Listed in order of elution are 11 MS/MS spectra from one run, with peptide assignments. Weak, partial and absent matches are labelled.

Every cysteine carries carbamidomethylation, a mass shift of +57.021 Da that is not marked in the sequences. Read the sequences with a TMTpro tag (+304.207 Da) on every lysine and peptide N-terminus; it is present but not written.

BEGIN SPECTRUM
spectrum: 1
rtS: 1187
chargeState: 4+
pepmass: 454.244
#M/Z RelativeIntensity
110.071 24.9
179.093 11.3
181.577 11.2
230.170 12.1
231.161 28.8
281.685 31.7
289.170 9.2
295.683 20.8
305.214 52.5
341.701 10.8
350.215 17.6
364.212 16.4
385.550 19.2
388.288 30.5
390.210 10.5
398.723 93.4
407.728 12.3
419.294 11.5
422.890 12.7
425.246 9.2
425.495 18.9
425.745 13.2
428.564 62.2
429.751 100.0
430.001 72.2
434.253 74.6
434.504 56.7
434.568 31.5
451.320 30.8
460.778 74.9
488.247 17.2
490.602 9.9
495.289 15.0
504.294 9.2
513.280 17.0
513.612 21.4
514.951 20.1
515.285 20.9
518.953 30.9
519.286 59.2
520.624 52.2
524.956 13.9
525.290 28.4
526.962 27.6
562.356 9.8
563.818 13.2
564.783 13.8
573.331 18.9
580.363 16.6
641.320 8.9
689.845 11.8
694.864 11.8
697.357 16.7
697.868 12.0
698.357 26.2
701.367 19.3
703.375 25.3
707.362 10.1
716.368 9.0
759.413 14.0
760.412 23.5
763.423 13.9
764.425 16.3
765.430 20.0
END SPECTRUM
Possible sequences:
1. REHS[Phospho]PSREK (0.98)
PTMs: phosphorylation on S4; Elemental formula: C61[13C]14H127N20[15N]4O25P; Theoretical neutral mass: 1812.9493 Da; Intensity explained: 36%; Bonds covered: 6 of 8; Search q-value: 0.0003
Annotated peaks: H immonium 110.071, b1^2 231.161, b2^2 295.683, intact tag 305.214, b3^2 364.212, b4-H3PO4^2 398.723, precursor-H3PO4^4 429.751, precursor-H3PO4^4 M+1 430.001, y1 451.320, y5^2 460.778, y6-H3PO4^2 495.289, y2-H2O 562.356, y7-H3PO4^2 563.818, b2-NH3 573.331, y2 580.363

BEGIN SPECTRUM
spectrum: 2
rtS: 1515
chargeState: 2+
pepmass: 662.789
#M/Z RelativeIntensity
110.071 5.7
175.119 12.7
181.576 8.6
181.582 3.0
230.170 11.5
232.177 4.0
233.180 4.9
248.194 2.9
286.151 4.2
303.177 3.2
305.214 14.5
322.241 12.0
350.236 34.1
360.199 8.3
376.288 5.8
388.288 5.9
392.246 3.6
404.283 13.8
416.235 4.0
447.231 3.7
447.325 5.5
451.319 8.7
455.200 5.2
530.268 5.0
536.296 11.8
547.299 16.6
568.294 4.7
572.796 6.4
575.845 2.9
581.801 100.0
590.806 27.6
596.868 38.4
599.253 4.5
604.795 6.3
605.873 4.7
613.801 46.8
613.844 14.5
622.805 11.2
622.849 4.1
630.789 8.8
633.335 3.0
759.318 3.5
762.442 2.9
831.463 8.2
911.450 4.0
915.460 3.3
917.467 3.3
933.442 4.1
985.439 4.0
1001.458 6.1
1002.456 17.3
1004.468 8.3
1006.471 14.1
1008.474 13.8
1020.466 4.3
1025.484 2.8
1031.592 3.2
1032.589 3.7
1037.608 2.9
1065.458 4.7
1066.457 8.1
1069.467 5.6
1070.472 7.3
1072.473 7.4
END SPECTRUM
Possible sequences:
1. VCS[Phospho]M[Oxidation]SGQR (0.95)
PTMs: phosphorylation on S3 and oxidation on M4; Elemental formula: C42[13C]7H87N14[15N]2O20PS2; Theoretical neutral mass: 1323.5637 Da; Intensity explained: 20%; Bonds covered: 5 of 7; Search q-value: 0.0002
Annotated peaks: y1 175.119, y2-NH3 286.151, y2 303.177, intact tag 305.214, y3 360.199, a1 376.288, b1 404.283, y4 447.231, y5-CH4SO 530.268, precursor-H3PO4^2 613.801, precursor-CH4SO^2 630.789, b3-H3PO4 633.335

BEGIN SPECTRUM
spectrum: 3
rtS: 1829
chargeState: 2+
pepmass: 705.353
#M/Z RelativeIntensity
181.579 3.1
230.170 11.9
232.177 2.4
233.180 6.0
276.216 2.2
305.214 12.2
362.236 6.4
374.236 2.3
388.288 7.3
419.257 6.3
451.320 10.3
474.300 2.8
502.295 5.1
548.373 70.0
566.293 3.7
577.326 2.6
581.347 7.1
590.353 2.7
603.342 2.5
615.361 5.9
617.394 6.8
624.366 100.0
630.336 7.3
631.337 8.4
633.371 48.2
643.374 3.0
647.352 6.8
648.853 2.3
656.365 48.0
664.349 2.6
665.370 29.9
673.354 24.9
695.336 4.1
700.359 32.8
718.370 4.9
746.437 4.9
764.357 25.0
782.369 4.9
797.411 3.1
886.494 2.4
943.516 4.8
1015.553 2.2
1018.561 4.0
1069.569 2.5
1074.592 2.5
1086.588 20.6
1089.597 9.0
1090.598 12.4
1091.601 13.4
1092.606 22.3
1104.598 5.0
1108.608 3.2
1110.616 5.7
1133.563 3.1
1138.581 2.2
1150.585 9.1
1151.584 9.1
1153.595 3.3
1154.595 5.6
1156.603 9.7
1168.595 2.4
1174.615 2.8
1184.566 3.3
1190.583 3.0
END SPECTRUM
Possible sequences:
1. GGM[Oxidation]ES[Phospho]PK (0.99)
PTMs: oxidation on M3 and phosphorylation on S5; Elemental formula: C44[13C]14H99N10[15N]4O21PS; Theoretical neutral mass: 1408.6919 Da; Intensity explained: 34%; Bonds covered: 6 of 6; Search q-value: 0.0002
Annotated peaks: intact tag 305.214, b1 362.236, b2 419.257, y1 451.320, b3-CH4SO 502.295, y2 548.373, b3 566.293, y3-H3PO4 617.394, b4-CH4SO 631.337, precursor-H3PO4^2 656.365, precursor-CH4SO^2 673.354, b4 695.336, y4-H3PO4 746.437, b5-H3PO4 764.357

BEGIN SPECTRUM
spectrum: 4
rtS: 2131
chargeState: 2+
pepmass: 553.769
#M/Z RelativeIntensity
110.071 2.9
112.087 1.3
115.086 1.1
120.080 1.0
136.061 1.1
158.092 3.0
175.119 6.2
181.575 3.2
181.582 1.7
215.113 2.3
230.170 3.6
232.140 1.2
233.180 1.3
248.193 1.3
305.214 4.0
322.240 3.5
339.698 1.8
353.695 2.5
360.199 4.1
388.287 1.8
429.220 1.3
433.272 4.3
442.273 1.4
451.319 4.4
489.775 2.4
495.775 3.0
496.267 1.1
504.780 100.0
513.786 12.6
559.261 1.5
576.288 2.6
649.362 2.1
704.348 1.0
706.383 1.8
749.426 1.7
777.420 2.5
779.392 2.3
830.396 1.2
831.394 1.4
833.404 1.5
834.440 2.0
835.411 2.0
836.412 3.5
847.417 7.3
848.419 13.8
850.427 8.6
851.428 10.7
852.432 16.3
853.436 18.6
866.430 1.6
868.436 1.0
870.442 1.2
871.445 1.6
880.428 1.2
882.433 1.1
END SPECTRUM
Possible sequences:
1. QFS[Phospho]GAGR (0.99)
PTMs: phosphorylation on S3; Elemental formula: C38[13C]7H73N12[15N]2O16P; Theoretical neutral mass: 1105.5242 Da; Intensity explained: 48%; Bonds covered: 4 of 6; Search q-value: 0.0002
Annotated peaks: R-NH3 immonium 112.087, F immonium 120.080, y1-NH3 158.092, y1 175.119, y2-NH3 215.113, y2 232.140, intact tag 305.214, y4 360.199, y5-H3PO4 429.220, b1 433.272, precursor-H3PO4^2 504.780, y6-H3PO4 576.288, b3-H3PO4 649.362, b4-H3PO4 706.383, b5-H3PO4 777.420, b6-H3PO4 834.440

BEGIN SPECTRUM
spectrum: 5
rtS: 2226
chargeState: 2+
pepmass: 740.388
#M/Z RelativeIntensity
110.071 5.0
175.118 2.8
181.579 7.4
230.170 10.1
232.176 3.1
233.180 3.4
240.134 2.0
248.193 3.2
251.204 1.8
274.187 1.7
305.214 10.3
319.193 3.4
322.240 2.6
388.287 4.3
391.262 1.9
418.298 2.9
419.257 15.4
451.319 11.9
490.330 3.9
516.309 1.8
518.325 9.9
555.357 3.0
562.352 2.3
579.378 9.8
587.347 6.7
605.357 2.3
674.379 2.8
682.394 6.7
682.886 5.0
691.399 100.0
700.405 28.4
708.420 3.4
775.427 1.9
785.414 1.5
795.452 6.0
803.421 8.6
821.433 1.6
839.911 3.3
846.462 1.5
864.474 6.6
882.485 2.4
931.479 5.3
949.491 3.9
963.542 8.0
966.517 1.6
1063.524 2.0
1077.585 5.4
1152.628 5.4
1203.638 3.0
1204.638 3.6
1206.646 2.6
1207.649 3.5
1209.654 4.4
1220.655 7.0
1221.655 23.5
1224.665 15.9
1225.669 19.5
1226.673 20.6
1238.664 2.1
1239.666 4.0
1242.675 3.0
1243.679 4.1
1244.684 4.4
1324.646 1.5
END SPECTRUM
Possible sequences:
1. NVS[Phospho]SEQK (0.85)
2. NVSS[Phospho]EQK (0.15)
PTMs: phosphorylation on S3; Elemental formula: C47[13C]14H105N12[15N]4O23P; Theoretical neutral mass: 1478.7627 Da; Intensity explained: 46%; Bonds covered: 6 of 6; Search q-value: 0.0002
Annotated peaks, taking the likeliest candidate: intact tag 305.214, a1 391.262, b1 419.257, y1 451.319, a2 490.330, b2 518.325, y2-NH3 562.352, y2 579.378, b3-H3PO4 587.347, b4-H3PO4 674.379, precursor-H3PO4^2 691.399, y3 708.420, y4 795.452, b5-H3PO4 803.421, y5-H3PO4 864.474, b6-H3PO4 931.479, y6-H3PO4 963.542

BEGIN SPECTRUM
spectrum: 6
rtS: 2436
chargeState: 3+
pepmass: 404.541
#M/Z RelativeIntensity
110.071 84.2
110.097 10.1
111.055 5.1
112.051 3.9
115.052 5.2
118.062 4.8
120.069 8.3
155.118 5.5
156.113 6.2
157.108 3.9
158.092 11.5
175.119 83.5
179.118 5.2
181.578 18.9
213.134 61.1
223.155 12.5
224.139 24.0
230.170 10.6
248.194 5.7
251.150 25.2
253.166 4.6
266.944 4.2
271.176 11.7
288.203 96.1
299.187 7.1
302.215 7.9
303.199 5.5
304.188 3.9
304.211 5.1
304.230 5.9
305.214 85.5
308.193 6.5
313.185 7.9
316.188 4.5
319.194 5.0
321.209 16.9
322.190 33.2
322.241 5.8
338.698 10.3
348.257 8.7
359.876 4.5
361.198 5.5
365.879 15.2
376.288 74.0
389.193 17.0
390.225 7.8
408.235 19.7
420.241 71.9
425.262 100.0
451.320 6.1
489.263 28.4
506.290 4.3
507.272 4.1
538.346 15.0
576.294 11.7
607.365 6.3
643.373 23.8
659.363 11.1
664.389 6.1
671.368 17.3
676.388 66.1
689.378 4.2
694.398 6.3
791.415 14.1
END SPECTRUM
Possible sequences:
1. DSS[Phospho]LHLR (0.95)
PTMs: phosphorylation on S3; Elemental formula: C42[13C]7H84N13[15N]2O18P; Theoretical neutral mass: 1210.6032 Da; Intensity explained: 59%; Bonds covered: 6 of 6; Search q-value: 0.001
Annotated peaks: H immonium 110.071, y1-H2O 157.108, y1-NH3 158.092, y1 175.119, y3^2 213.134, internal-LH-CO 223.155, internal-LH 251.150, y2-NH3 271.176, y2 288.203, y5-H3PO4^2 304.188, intact tag 305.214, y3-NH3 408.235, b1 420.241, y3 425.262, b2-H2O 489.263, b2 507.272, y4 538.346, b3-H3PO4 576.294, y5-H3PO4 607.365, b4-H3PO4 689.378, y6-H3PO4 694.398

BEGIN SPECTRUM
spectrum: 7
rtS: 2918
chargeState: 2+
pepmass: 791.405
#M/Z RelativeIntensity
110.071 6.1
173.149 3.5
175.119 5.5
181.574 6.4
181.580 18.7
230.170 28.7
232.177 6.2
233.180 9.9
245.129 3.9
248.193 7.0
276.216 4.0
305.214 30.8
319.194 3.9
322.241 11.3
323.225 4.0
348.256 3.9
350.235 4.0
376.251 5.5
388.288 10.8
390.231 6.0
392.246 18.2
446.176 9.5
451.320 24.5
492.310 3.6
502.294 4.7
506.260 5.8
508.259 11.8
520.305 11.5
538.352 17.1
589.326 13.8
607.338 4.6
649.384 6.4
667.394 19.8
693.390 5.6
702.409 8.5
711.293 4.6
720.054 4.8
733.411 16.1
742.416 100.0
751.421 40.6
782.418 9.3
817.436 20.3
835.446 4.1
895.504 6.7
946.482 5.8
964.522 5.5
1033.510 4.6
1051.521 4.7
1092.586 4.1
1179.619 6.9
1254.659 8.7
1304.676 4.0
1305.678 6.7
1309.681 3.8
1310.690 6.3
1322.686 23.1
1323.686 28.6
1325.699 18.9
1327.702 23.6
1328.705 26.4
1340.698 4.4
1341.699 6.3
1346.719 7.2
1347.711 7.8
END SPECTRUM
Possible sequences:
1. SQS[Phospho]LDESK (0.99)
PTMs: phosphorylation on S3; Elemental formula: C51[13C]14H111N12[15N]4O26P; Theoretical neutral mass: 1580.7944 Da; Intensity explained: 42%; Bonds covered: 7 of 7; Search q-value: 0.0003
Annotated peaks: intact tag 305.214, b1 392.246, y1 451.320, a2 492.310, b2-H2O 502.294, b2 520.305, y2 538.352, b3-H3PO4 589.326, y3-H2O 649.384, y3 667.394, b4-H3PO4 702.409, precursor-H3PO4^2 742.416, y4 782.418, b5-H3PO4 817.436, y5 895.504, b6-H3PO4 946.482, y6-H3PO4 964.522, b7-H3PO4 1033.510, y7-H3PO4 1092.586

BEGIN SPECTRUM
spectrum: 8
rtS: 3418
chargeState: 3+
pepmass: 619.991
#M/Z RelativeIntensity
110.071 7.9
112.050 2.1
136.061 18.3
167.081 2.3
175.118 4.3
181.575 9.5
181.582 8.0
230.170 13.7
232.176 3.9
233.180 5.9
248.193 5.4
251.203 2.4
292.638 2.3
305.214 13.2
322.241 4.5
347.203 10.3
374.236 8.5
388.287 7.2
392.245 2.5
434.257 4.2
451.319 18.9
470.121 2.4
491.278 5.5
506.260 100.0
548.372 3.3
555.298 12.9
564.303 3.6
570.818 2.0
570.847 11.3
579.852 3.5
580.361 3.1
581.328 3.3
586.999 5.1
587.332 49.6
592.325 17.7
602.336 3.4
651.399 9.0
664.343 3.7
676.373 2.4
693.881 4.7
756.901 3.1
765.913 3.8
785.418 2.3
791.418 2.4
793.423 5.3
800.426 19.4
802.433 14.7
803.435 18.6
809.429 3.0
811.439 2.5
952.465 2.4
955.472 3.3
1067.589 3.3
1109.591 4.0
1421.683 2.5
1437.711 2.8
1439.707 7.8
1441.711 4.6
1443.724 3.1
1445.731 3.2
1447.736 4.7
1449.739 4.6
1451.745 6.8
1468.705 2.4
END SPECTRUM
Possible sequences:
1. S[Phospho]YRLTSDAEK (0.98)
PTMs: phosphorylation on S1; Elemental formula: C65[13C]14H131N16[15N]4O28P; Theoretical neutral mass: 1856.9530 Da; Intensity explained: 24%; Bonds covered: 5 of 9; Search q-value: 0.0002
Annotated peaks: intact tag 305.214, b3-H3PO4^2 347.203, y1 451.319, b7-H3PO4^2 555.298, y2 580.361, precursor-H3PO4^3 587.332, y3 651.399, y9^2 693.881, y7 1067.589, b7-H3PO4 1109.591

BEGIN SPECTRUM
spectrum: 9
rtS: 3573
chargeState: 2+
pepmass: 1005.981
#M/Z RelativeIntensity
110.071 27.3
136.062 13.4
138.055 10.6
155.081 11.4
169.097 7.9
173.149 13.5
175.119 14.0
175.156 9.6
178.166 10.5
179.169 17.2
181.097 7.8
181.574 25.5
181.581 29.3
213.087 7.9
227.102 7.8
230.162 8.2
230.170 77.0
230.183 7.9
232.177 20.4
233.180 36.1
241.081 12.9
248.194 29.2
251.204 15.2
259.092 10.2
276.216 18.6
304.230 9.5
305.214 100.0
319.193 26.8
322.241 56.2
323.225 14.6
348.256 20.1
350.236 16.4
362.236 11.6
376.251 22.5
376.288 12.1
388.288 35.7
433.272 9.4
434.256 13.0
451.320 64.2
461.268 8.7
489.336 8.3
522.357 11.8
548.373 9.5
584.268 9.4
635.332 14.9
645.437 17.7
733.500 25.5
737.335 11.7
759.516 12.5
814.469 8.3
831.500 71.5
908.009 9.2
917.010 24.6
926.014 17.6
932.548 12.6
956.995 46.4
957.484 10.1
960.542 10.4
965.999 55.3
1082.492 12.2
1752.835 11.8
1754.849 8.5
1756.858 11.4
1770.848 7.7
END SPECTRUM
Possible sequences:
1. ALRADENY[Phospho]Y[Phospho]K (0.99)
PTMs: phosphorylation on Y8 and phosphorylation on Y9; Elemental formula: C71[13C]14H135N17[15N]4O30P2; Theoretical neutral mass: 2009.9510 Da; Intensity explained: 29%; Bonds covered: 6 of 9; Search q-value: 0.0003
Annotated peaks: intact tag 305.214, a1 348.256, b1 376.251, y1 451.320, b2 489.336, b3 645.437, b5-NH3 814.469, b5 831.500, a6 932.548, precursor-H3PO4^2 956.995, b6 960.542

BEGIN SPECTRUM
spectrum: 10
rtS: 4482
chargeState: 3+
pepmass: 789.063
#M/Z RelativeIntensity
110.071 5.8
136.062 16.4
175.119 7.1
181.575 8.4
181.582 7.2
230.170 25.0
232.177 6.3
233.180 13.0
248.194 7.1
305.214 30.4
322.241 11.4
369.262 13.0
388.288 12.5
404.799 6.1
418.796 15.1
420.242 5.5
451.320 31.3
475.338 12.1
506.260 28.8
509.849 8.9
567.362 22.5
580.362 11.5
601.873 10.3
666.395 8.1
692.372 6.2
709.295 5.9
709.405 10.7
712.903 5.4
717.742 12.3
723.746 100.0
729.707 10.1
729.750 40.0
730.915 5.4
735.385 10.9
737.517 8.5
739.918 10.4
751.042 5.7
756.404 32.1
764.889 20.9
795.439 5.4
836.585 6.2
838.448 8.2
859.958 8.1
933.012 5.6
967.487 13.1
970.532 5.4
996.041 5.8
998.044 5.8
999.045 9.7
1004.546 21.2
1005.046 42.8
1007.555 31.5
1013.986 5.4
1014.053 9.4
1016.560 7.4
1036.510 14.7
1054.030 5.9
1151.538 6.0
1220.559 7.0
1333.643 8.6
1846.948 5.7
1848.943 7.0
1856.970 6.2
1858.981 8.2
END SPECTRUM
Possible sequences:
1. KVLS[Phospho]DS[Phospho]EEEEK (0.99)
PTMs: phosphorylation on S4 and phosphorylation on S6; Elemental formula: C77[13C]21H166N16[15N]6O39P2; Theoretical neutral mass: 2364.1684 Da; Intensity explained: 29%; Bonds covered: 8 of 10; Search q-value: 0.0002
Annotated peaks: intact tag 305.214, b1^2 369.262, b2^2 418.796, y1 451.320, b3^2 475.338, b4-H3PO4^2 509.849, b5-H3PO4^2 567.362, y2 580.362, y3-NH3 692.372, y3 709.405, b1 737.517, precursor-H3PO4^3 756.404, b2 836.585, y4 838.448, y5 967.487, y6-H3PO4 1036.510, y7-H3PO4 1151.538

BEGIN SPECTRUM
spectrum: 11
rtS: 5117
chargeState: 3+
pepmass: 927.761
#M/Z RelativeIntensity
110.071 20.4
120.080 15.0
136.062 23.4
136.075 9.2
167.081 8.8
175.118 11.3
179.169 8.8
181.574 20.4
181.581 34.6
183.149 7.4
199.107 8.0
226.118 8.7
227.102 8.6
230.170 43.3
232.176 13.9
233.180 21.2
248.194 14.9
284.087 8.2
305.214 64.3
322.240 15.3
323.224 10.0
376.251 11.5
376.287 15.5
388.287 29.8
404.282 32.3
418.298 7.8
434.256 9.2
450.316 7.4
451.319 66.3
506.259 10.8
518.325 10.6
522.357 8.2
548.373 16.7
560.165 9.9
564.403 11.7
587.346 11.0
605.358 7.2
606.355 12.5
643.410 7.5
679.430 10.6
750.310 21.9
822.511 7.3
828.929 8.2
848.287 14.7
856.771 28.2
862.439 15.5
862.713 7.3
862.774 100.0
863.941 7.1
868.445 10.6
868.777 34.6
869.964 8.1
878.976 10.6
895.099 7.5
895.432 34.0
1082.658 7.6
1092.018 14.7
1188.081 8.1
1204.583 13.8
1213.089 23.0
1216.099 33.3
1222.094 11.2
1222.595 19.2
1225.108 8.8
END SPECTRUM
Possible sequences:
1. VNSS[Phospho]GES[Phospho]GGESDEFLQSRK (0.65)
2. VNS[Phospho]S[Phospho]GESGGESDEFLQSRK (0.10)
3. VNS[Phospho]SGES[Phospho]GGESDEFLQSRK (0.10)
Annotated peaks, taking the likeliest candidate: F immonium 120.080, intact tag 305.214, a1 376.287, b1 404.282, y1 451.319, b2 518.325, b3-H2O 587.346, b3 605.358, y7^2 606.355, y4 822.511, y12^2 828.929, precursor-H3PO4^3 895.099, y6 1082.658

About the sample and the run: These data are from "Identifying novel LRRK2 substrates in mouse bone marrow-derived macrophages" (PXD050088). Source species: Mus musculus. Cells lysed in urea buffer, reduced, alkylated, digested with LysC and trypsin, TMTpro 16-plex labelled and pooled. Phosphopeptides enriched by sequential metal oxide affinity chromatography (SMOAC), basic reversed-phase fractionated, analysed on an Orbitrap Eclipse with HCD MS2 or SPS MS3. Conditions of this sample: material: bone marrow-derived macrophages. The digestion used trypsin. Which instrument and fragmentation? Orbitrap Eclipse and HCD.